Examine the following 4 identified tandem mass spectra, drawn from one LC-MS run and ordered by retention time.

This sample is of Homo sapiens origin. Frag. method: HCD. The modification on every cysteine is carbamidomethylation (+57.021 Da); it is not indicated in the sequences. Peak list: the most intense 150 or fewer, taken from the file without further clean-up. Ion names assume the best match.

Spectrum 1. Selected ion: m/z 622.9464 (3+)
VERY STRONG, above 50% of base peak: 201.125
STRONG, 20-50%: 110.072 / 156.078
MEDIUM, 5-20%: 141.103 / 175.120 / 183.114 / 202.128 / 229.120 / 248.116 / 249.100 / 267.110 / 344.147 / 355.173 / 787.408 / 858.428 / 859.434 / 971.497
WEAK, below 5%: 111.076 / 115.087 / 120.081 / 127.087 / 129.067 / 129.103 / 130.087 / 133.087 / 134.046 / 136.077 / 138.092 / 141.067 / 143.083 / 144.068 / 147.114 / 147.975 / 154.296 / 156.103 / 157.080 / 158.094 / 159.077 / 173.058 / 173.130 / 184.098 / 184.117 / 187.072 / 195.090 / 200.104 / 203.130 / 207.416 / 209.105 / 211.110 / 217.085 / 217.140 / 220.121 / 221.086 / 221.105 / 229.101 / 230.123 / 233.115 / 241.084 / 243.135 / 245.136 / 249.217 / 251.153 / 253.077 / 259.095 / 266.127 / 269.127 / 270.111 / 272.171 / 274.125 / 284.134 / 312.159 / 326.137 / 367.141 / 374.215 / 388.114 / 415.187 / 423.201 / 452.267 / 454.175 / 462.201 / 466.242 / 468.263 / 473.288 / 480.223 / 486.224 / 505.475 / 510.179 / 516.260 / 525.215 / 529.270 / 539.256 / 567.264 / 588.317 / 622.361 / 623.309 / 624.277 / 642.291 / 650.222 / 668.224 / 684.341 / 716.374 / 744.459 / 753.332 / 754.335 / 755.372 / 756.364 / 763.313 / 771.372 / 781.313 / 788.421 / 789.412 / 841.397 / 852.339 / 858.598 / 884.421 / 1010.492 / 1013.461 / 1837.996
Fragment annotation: y1 +H = 156.078, y2 +Q = 284.134, y3 +A = 355.173, y4 +L = 468.263, y6 +SE = 684.341, y7 +S = 771.372, y9 +LS = 971.497, b2 +DL = 229.120, b3 +D = 344.147, b4 +A = 415.187, y2-18 = 266.127, y2-17 = 267.110, y7-17 = 754.335, y15-18^2 = 753.332, b2-18 = 211.110, b3-18 = 326.137, a2 = 201.125, int. DA-28 = 159.077, int. DG = 173.058, int. DA = 187.072, int. GH = 195.090, int. AQ = 200.104, int. SE = 217.085, int. EL = 243.135, int. HL = 251.153, int. GN(+0.98)GH = 367.141, int. N(+0.98)GHL = 423.201, Imm-H = 110.072, Imm-H M+1 = 111.076, y1 M+1 = 157.080, a2 M+1 = 202.128, a2 M+2 = 203.130, b2 M+1 = 230.123
Rank 1: DLDADGN(+0.98)GHLSSSELAQH [high]
Protein's organism: Homo sapiens

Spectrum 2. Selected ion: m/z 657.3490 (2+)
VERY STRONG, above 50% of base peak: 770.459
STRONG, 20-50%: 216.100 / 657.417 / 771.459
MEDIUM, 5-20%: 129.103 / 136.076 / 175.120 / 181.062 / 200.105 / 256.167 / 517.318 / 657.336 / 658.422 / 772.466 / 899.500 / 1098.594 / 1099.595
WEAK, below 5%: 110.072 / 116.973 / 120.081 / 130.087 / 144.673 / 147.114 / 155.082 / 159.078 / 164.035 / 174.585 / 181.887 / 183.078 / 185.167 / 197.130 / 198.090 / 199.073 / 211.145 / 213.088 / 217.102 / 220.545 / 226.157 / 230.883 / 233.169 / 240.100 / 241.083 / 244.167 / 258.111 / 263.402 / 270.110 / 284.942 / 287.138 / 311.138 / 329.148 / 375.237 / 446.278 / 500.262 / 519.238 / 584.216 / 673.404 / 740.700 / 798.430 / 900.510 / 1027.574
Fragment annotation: y1 +R = 175.120, y3 +SL = 375.237, y4 +A = 446.278, y5 +A = 517.318, y7 +GV = 673.404, y8 +P = 770.459, y9 +E = 899.500, y11 +AQ = 1098.594, b2 +SQ = 216.100, b3 +A = 287.138, b2-18 = 198.090, b2-17 = 199.073, b3-17 = 270.110, int. PG = 155.082, int. AS = 159.078, int. QA = 200.105, int. QE-18 = 240.100, int. QE = 258.111, int. AQE-18 = 311.138, int. AQE = 329.148, b2 M+1 = 217.102, y8 M+1 = 771.459, y8 M+2 = 772.466, y9 M+1 = 900.510, y11 M+1 = 1099.595
Rank 1: SQAQEPGVAASLR [high]
Protein's organism: Homo sapiens

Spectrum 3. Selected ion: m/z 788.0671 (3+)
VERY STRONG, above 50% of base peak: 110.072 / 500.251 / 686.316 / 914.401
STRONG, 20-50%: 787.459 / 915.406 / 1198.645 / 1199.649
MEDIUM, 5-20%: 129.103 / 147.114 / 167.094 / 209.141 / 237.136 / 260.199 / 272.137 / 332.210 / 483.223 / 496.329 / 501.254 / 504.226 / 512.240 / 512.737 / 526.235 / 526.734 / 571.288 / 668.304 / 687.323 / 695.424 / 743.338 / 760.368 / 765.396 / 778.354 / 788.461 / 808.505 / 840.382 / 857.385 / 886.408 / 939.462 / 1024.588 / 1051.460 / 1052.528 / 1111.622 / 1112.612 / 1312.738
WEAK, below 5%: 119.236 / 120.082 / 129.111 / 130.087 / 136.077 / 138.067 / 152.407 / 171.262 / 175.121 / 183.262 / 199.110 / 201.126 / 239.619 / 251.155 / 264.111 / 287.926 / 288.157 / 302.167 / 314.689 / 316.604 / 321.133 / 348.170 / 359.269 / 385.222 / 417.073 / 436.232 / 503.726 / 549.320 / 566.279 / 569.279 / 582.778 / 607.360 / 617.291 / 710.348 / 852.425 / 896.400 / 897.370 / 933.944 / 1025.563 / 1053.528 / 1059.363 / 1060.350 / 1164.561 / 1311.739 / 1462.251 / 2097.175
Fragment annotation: y1 +K = 147.114, y2 +L = 260.199, y3 +V = 359.269, y4 +H = 496.329, y6 +AQ = 695.424, y7 +L = 808.505, y9 +SE = 1024.588, y10 +S = 1111.622, y11 +S = 1198.645, y12 +L = 1311.739, b2 +RD = 272.137, b3 +L = 385.222, b4 +D = 500.251, b5 +A = 571.288, b6 +D = 686.316, b7 +G = 743.338, b8 +N = 857.385, b9 +G = 914.401, b10 +H = 1051.460, b10^2 = 526.235, b11 +L = 1164.561, b11^2 = 582.778, b18^2 = 933.944, y1-18 = 129.103, y1-17 = 130.087, y5-17 = 607.360, b4-17 = 483.223, b6-18 = 668.304, b9-18 = 896.400, b9-17 = 897.370, b12-18^2 = 617.291, a9 = 886.408, int. LS = 201.126, int. HV-28 = 209.141, int. HV = 237.136, int. LSS = 288.157, int. AQHV = 436.232, Imm-H = 110.072, b4 M+1 = 501.254, b10^2 M+1 = 526.734, b6 M+1 = 687.323, b9 M+1 = 915.406, y11 M+1 = 1199.649, y12 M+1 = 1312.738
Rank 1: RDLDADGNGHLSSSELAQHVLK [high]
Protein's organism: Homo sapiens

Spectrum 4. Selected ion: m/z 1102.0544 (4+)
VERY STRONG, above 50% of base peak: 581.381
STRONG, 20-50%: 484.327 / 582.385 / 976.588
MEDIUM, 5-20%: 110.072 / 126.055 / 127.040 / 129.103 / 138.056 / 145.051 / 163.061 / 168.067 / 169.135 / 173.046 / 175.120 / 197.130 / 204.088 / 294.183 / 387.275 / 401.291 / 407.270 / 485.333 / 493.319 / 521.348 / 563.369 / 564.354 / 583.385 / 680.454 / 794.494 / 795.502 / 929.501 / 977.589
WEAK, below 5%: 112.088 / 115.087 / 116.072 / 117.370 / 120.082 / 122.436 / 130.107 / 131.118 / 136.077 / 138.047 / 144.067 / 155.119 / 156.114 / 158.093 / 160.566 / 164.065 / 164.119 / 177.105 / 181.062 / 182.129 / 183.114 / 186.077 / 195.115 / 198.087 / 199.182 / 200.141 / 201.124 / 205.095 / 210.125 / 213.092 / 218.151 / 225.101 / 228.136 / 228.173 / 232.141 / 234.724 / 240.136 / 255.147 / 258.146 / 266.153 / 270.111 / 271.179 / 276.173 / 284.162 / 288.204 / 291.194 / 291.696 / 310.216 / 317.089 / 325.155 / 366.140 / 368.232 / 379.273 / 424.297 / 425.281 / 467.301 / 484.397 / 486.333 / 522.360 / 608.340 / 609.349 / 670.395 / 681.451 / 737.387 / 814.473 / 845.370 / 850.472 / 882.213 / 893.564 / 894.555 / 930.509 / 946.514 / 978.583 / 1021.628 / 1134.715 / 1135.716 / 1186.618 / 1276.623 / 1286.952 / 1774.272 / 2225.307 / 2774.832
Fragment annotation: y1 +R = 175.120, y2 +I = 288.204, y3 +V = 387.275, y4 +P = 484.327, y5 +P = 581.381, y5^2 = 291.194, y6 +V = 680.454, y7 +N = 794.494, y8 +V = 893.564, y9 +Q = 1021.628, y10 +L = 1134.715, y1-17 = 158.093, y2-17 = 271.179, y4-17 = 467.301, y5-17 = 564.354, b5-18^2 = 294.183, int. VP-28 = 169.135, int. VT-18 = 183.114, int. PP = 195.115, int. VP = 197.130, int. QV-28 = 200.141, int. VT = 201.124, int. QV = 228.136, int. KV = 228.173, int. PVI = 310.216, int. PPVI = 407.270, Imm-H = 110.072, Imm-R-17 = 112.088, Imm-F = 120.082, Imm-Y = 136.077, y5^2 M+1 = 291.696, y4 M+1 = 485.333, y4 M+2 = 486.333, y5 M+1 = 582.385, y5 M+2 = 583.385, y7 M+1 = 795.502, y10 M+1 = 1135.716
Rank 1: YITKVTTIHM(+15.99)GNYTCHASGHEQLFQTHVLQVNVPPVIR [fairly high]
Protein's organism: Homo sapiens